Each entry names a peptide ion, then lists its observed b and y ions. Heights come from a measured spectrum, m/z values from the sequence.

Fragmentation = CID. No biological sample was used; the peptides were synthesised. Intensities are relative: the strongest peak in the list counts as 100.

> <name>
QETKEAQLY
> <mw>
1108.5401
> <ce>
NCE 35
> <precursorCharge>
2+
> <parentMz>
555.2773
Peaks
(182.081 45%) y1
(295.165 64%) y2
(423.224 18%) y3
(464.740 100%) b8²⁺
(815.389 27%) b7
(852.446 27%) y7
(928.473 9%) b8
//

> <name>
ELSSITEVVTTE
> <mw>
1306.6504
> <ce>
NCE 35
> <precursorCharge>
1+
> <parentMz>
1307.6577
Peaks
(530.282 7%) b5
(631.330 5%) b6
(677.335 3%) y6
(760.372 19%) b7
(778.383 10%) y7
(859.441 54%) b8
(891.467 3%) y8
(958.509 100%) b9
(978.499 3%) y9
(1059.557 37%) b10
(1065.531 3%) y10
(1160.604 47%) b11
(1178.615 5%) y11
//

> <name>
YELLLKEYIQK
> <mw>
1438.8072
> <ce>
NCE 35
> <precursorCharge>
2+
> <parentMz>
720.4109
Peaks
(275.171 5%) y2
(293.113 42%) b2
(340.684 2%) y5²⁺
(388.255 7%) y3
(404.732 2%) y6²⁺
(406.197 34%) b3
(461.274 6%) y7²⁺
(517.816 6%) y8²⁺
(519.281 22%) b4
(551.319 23%) y4
(574.358 100%) y9²⁺
(632.365 13%) b5
(638.879 7%) y10²⁺
(647.358 4%) b10²⁺
(680.361 38%) y5
(760.460 6%) b6
(808.456 60%) y6
(889.503 17%) b7
(921.540 65%) y7
(1034.625 31%) y8
(1052.566 14%) b8
(1147.708 19%) y9
(1165.650 24%) b9
(1276.751 3%) y10
(1293.709 14%) b10
//

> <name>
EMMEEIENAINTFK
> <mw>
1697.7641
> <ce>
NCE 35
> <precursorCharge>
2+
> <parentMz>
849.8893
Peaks
(261.090 3%) b2
(294.181 7%) y2
(392.131 3%) b3
(395.229 13%) y3
(509.272 66%) y4
(521.173 6%) b4
(525.285 1%) y9²⁺
(622.356 31%) y5
(650.216 18%) b5
(654.328 1%) y11²⁺
(693.393 24%) y6
(719.848 19%) y12²⁺
(763.300 27%) b6
(785.368 9%) y13²⁺
(807.436 55%) y7
(892.343 19%) b7
(936.479 100%) y8
(1006.386 6%) b8
(1049.563 57%) y9
(1077.423 24%) b9
(1178.605 33%) y10
(1190.507 42%) b10
(1304.550 12%) b11
(1307.648 18%) y11
(1405.597 10%) b12
(1438.688 6%) y12
(1552.666 13%) b13
//

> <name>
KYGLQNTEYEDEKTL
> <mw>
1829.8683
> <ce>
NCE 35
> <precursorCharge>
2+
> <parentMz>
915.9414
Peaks
(361.245 4%) y3
(462.271 5%) b4
(490.287 11%) y4
(590.330 5%) b5
(605.314 6%) y5
(671.302 3%) b11²⁺
(704.373 5%) b6
(734.357 5%) y6
(735.823 3%) b12²⁺
(770.362 1%) y13²⁺
(799.870 17%) b13²⁺
(805.420 6%) b7
(850.394 100%) b14²⁺
(851.894 27%) y14²⁺
(897.420 14%) y7
(934.463 15%) b8
(1026.463 3%) y8
(1097.526 13%) b9
(1127.510 5%) y9
(1226.569 19%) b10
(1241.553 6%) y10
(1341.596 38%) b11
(1369.612 3%) y11
(1470.638 37%) b12
(1482.696 1%) y12
(1539.717 5%) y13
(1598.733 7%) b13
(1702.781 3%) y14
//

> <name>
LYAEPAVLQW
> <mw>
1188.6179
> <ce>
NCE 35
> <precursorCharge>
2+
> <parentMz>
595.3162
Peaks
(205.097 5%) y1
(277.155 2%) b2
(333.156 6%) y2
(348.192 2%) b3
(446.240 72%) y3
(477.234 26%) b4
(545.308 5%) y4
(645.324 4%) b6
(713.398 33%) y6
(744.393 100%) b7
(842.441 3%) y7
(857.477 10%) b8
(913.478 1%) y8
(985.535 15%) b9
//

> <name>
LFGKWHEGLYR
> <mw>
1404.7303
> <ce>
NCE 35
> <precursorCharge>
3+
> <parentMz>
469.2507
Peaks
(261.160 5%) b2
(385.211 2%) b6²⁺
(449.732 6%) b7²⁺
(480.738 5%) y7²⁺
(508.288 7%) y4
(544.785 2%) y8²⁺
(573.296 100%) y9²⁺
(637.330 5%) y5
(646.830 21%) y10²⁺
(769.414 1%) b6
(774.389 1%) y6
(960.469 1%) y7
//

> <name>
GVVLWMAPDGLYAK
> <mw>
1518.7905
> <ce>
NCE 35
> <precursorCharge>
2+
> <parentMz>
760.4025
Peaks
(218.150 1%) y2
(256.166 9%) b3
(369.250 12%) b4
(381.213 12%) y3
(382.203 1%) y7²⁺
(494.297 2%) y4
(551.319 17%) y5
(555.329 39%) b5
(576.281 4%) y10²⁺
(632.823 11%) y11²⁺
(666.346 3%) y6
(682.358 9%) y12²⁺
(686.369 65%) b6
(731.892 16%) y13²⁺
(834.436 100%) y8
(965.476 93%) y9
(969.486 2%) b9
(1026.508 2%) b10
(1139.592 9%) b11
(1151.555 58%) y10
(1264.639 8%) y11
(1302.655 10%) b12
(1373.692 7%) b13
//

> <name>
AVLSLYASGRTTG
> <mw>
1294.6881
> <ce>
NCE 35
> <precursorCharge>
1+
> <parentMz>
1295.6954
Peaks
(434.236 3%) y4
(484.313 3%) b5
(491.257 8%) y5
(578.289 6%) y6
(647.376 8%) b6
(649.326 8%) y7
(718.413 15%) b7
(805.445 4%) b8
(812.390 13%) y8
(862.467 1%) b9
(925.474 23%) y9
(1012.506 18%) y10
(1018.568 100%) b10
(1119.616 17%) b11
(1125.590 7%) y11
(1220.663 36%) b12
(1224.658 3%) y12
//

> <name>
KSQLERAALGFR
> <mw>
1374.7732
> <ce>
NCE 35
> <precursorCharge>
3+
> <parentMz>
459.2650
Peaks
(175.119 6%) y1
(216.134 1%) b2
(371.714 2%) b6²⁺
(379.209 5%) y3
(395.738 11%) y7²⁺
(442.751 19%) b8²⁺
(492.293 3%) y4
(499.293 1%) b9²⁺
(516.801 11%) y9²⁺
(563.330 2%) y5
(580.830 30%) y10²⁺
(601.338 2%) b11²⁺
(624.346 100%) y11²⁺
(634.367 3%) y6
(742.421 1%) b6
(790.468 60%) y7
//

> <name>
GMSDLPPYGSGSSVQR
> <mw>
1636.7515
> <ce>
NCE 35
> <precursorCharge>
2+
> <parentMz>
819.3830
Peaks
(303.178 2%) y2
(391.128 2%) b4
(489.278 2%) y4
(504.212 14%) b5
(519.254 2%) y10²⁺
(567.781 100%) y11²⁺
(576.310 1%) y5
(601.265 2%) b6
(624.323 8%) y12²⁺
(633.331 4%) y6
(681.836 1%) y13²⁺
(720.363 4%) y7
(725.352 4%) y14²⁺
(777.385 9%) y8
(790.872 2%) y15²⁺
(861.381 5%) b8
(918.403 2%) b9
(940.448 1%) y9
(1005.435 2%) b10
(1037.501 10%) y10
(1134.554 74%) y11
(1149.488 2%) b12
(1236.520 1%) b13
(1247.638 2%) y12
(1335.589 2%) b14
(1463.647 2%) b15
//

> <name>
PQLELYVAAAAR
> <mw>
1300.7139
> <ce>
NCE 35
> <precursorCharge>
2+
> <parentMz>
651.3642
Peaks
(226.119 29%) b2
(246.156 3%) y2
(317.193 7%) y3
(339.203 20%) b3
(388.230 18%) y4
(459.267 33%) y5
(468.245 23%) b4
(482.267 1%) y9²⁺
(558.336 33%) y6
(581.329 22%) b5
(602.838 6%) y11²⁺
(721.399 73%) y7
(744.393 15%) b6
(834.483 48%) y8
(843.461 13%) b7
(914.498 13%) b8
(963.526 53%) y9
(985.535 7%) b9
(1056.572 4%) b10
(1076.610 100%) y10
(1127.609 6%) b11
(1204.668 4%) y11
//

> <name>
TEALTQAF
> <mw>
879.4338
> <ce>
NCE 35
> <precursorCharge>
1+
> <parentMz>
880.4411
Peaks
(302.135 6%) b3
(365.182 7%) y3
(415.219 8%) b4
(466.230 16%) y4
(516.266 10%) b5
(579.314 9%) y5
(644.325 47%) b6
(650.351 16%) y6
(715.362 100%) b7
//